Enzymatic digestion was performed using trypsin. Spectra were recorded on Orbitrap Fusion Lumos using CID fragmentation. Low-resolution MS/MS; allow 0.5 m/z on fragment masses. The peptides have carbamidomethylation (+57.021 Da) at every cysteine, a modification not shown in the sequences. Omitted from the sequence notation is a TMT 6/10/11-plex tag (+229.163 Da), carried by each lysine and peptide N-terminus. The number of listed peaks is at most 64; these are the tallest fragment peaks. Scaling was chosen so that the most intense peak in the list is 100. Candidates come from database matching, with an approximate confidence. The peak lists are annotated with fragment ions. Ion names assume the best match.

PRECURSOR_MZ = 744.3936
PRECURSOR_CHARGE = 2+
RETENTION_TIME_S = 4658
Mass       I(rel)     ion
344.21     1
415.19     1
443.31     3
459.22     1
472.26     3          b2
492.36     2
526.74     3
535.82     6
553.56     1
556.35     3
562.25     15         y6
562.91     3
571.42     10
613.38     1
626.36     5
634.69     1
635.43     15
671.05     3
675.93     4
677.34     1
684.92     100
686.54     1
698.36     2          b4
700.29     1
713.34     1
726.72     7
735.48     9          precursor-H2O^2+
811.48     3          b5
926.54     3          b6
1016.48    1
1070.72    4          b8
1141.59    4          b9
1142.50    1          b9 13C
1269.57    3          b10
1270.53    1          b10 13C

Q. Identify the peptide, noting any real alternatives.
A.
1. IEPELDGSAQVT	very high

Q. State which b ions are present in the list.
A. b2, b4, b5, b6, b8, b9 and b10.

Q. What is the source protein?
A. Glucose-6-phosphate isomerase (GPI, P06744), residues 525 to 536.